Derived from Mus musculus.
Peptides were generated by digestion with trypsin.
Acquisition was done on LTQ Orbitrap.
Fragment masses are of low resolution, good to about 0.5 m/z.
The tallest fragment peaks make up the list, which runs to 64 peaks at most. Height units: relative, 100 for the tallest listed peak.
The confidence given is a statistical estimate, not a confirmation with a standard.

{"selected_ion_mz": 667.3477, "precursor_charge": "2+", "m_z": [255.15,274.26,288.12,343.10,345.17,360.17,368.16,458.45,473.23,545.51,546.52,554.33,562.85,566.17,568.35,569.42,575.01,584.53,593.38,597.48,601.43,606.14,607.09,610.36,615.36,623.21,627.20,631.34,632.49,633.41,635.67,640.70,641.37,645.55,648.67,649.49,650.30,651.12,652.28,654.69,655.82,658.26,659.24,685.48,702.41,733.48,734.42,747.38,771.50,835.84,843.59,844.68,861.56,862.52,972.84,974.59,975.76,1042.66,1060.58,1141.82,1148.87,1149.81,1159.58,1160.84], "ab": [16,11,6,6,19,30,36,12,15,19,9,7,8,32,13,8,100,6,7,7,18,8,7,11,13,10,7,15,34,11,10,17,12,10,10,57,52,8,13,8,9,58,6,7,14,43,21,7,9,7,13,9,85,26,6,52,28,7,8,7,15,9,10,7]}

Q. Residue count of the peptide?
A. It contains 12 residues.

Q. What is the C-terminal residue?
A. R, that is, arginine.

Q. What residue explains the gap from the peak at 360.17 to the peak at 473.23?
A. Spacing 113.06 -> leucine or isoleucine (L/I), residue mass 113.08.

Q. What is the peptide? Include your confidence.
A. NAC(pam)LQTSSLAVR [very likely, 90%]

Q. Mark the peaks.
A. 274.26 (y_2+), 343.10 (b_3-NH3+), 345.17 (y_3+), 360.17 (b_3+), 458.45 (y_4+), 473.23 (b_4+), 545.51 (y_5+), 546.52 (y_5+ 13C), 575.01 (y_10++), 601.43 (b_5+), 610.36 (y_11++), 632.49 (y_6+), 633.41 (y_6+ 13C), 658.26 (p-H2O++), 685.48 (b_6-NH3+), 702.41 (b_6+), 733.48 (y_7+), 734.42 (y_7+ 13C), 771.50 (b_7-H2O+), 843.59 (y_8-H2O+), 861.56 (y_8+), 862.52 (y_8+ 13C), 974.59 (y_9+), 975.76 (y_9+ 13C), 1042.66 (b_10-H2O+), 1060.58 (b_10+), 1159.58 (b_11+)